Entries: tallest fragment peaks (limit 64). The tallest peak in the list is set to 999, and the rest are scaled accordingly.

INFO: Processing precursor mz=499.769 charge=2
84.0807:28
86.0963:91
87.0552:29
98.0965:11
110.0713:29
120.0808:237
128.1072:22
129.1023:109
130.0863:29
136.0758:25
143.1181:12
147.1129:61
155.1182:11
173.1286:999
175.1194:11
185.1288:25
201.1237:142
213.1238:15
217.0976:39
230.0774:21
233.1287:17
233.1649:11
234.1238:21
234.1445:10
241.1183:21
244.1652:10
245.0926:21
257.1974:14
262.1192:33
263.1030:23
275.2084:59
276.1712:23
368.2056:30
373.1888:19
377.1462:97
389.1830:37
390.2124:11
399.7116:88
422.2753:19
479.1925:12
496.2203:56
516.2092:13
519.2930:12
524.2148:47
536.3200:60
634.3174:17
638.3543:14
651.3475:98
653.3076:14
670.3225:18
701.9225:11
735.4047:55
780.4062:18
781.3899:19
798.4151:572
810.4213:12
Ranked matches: {"SIFDNFKK": "very high"}
Elemental formula: C47H71N11O13
Calculated mass: 997.5233 Da
Intensity explained: 84%
Bonds covered: 6 of 7
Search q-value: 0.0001
Taxon: Prevotella intermedia
Neutral mass: 997.523 Da
Residues the ladder does not order: S1-I2
Fragment assignments: K-17 immonium 84.0807, L/I immonium 86.0963, N immonium 87.0552, F immonium 120.0808, y1-18 129.1023, y1-17 130.0863, y1 147.1129, a2 173.1286, b2 201.1237, internal-DN 230.0774, internal-NF-28 234.1238, y2-18 257.1974, internal-NF 262.1192, internal-FD 263.1030, y2 275.2084, internal-FK 276.1712, internal-FDN 377.1462, internal-NFK 390.2124, y6^2 399.7116, y3 422.2753, y4-17 519.2930, internal-FDNF 524.2148, y4 536.3200, y5-17 634.3174, y5 651.3475, y6-18 780.4062, y6-17 781.3899, y6 798.4151

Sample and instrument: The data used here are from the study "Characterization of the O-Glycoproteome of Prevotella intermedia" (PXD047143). Organism: Prevotella intermedia ATCC 25611 = DSM 20706. Enzymatic digestion was performed using trypsin. Acquisition was done on Orbitrap Fusion Lumos.